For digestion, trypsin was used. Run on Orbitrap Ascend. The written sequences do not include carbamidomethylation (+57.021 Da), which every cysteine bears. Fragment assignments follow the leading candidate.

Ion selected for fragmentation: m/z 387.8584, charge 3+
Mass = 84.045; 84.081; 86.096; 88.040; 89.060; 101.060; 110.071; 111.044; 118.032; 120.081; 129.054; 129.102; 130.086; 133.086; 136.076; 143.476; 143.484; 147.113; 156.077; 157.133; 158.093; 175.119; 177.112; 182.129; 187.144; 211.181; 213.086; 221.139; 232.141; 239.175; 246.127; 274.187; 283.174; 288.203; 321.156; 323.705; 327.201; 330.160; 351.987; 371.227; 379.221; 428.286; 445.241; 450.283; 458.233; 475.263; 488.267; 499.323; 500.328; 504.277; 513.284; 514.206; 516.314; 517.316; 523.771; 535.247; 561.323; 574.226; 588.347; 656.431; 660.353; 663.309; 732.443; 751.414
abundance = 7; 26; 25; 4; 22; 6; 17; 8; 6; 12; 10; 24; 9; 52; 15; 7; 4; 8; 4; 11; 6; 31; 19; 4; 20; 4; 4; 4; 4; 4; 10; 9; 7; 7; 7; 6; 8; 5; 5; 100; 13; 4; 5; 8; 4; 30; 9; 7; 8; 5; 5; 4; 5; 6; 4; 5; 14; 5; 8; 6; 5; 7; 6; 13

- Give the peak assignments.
  imm. L/I at 86.096, a1 at 88.040, imm. H at 110.071, imm. Y at 136.076, y1-NH3 at 158.093, y1 at 175.119, y2 at 274.187, y4-NH3 at 458.233, y4 at 475.263, y9++ at 523.771, b5 at 574.226, y5 at 588.347, y6 at 751.414

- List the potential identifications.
  DGTHYLSNVR, 0.99

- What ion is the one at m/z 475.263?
  m/z 475.263, ion y4, the last 4 residues (SNVR), charge 1+.

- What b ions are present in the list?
  b5.

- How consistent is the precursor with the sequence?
  A theoretical m/z of 387.8598 puts the error at -3.5 ppm.

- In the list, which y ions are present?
  y1, y2, y4, y5, y6 and y9.